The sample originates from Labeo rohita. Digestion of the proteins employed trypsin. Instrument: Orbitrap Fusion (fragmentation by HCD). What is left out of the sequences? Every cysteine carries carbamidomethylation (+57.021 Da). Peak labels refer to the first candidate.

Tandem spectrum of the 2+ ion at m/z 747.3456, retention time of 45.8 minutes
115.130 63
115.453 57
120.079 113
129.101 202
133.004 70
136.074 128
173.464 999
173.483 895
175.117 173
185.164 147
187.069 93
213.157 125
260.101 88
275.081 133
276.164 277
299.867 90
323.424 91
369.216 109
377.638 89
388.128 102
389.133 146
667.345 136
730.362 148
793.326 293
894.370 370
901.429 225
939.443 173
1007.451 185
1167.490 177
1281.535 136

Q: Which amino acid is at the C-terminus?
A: R, that is, arginine.

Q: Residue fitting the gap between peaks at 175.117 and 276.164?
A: The residue mass of threonine (T) is 101.048, which matches the gap of 101.047.

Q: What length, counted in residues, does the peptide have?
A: Its length is 13 residues.

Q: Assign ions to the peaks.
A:
894.370  y8
793.326  y7
276.164  y2
1007.451  y9
1167.490  y10
175.117  y1
185.164  a2
1281.535  y11
213.157  b2

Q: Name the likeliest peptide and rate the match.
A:
1. LVNCLTGETDDTR - 0.99

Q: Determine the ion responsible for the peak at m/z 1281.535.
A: For m/z 1281.535, the assignment is y11: the last 11 residues (NCLTGETDDTR), charge 1+.

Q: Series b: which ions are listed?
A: b2.

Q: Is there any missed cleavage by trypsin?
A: Missed cleavages: none.